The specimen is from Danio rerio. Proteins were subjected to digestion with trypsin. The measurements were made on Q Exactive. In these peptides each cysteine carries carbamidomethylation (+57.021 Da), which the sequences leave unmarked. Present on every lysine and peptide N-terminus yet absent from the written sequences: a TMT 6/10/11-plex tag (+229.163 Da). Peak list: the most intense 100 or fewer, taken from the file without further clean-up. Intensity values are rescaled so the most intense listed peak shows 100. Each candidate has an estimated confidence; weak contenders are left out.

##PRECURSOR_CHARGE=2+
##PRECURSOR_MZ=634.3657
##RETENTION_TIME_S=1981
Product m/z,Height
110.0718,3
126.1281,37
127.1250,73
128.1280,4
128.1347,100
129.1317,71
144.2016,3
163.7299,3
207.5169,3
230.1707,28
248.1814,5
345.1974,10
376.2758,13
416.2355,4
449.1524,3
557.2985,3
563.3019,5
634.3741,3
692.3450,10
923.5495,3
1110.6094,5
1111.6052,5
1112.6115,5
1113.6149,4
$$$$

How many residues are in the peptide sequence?
7 residues in total.

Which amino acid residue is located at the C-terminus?
K = lysine.

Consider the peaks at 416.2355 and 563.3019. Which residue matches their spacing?
The gap is 147.0664, which matches phenylalanine (F), residue mass 147.0684.

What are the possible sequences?
DAFEISK
How sure: 0.99

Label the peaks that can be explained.
126.1281 [reporter] | 127.1250 [reporter] | 128.1280 [reporter] | 128.1347 [reporter] | 129.1317 [reporter] | 230.1707 [cleaved tag] | 345.1974 [b1] | 376.2758 [y1] | 416.2355 [b2] | 563.3019 [b3] | 692.3450 [b4]

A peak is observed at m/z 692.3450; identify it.
The ion observed at m/z 692.3450 is b4. It represents the first 4 residues (DAFE), charge 1+.

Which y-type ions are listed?
y1.